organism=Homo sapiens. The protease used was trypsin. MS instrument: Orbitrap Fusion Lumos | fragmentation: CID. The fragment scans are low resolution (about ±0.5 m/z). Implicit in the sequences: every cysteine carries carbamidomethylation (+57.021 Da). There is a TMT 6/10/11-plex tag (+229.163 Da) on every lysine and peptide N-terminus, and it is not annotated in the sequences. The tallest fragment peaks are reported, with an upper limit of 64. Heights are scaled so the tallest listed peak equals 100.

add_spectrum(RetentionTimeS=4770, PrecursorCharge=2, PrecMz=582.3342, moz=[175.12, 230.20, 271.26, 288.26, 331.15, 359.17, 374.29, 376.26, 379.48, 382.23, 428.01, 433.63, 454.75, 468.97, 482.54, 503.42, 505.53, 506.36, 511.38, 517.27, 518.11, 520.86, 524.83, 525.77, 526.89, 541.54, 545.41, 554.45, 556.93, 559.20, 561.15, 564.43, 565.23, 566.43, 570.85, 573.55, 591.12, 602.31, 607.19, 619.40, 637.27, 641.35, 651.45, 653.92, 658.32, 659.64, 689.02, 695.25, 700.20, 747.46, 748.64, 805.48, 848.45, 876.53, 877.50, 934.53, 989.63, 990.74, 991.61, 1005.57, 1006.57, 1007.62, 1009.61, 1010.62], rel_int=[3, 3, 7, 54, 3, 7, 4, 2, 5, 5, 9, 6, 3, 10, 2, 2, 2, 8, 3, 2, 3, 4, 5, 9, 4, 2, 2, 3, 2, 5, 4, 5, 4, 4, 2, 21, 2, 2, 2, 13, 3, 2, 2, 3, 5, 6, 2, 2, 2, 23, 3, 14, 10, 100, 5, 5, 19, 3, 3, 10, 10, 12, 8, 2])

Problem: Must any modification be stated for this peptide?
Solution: Nope.

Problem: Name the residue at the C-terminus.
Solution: Arginine, symbol R.

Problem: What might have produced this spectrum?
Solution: EFLQELR (highly likely, 85%); EFIQEIR (less likely, 10%)

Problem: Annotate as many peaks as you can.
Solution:
  175.12 y1+
  271.26 y2-NH3+
  288.26 y2+
  359.17 b1+
  506.36 b2+
  545.41 y4+
  573.55 precursor-H2O++
  619.40 b3+
  747.46 b4+
  748.64 b4+ isotope
  805.48 y6+
  848.45 a5+
  876.53 b5+
  877.50 b5+ isotope
  989.63 b6+
  990.74 b6+ isotope

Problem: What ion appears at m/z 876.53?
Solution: The ion at m/z 876.53 is b5+, corresponding to the first 5 residues (EFLQE), charge 1+.

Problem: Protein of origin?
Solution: Rootletin (CROCC, Q5TZA2), residues 1513 to 1519; the same sequence is also encoded elsewhere (other genes: 1).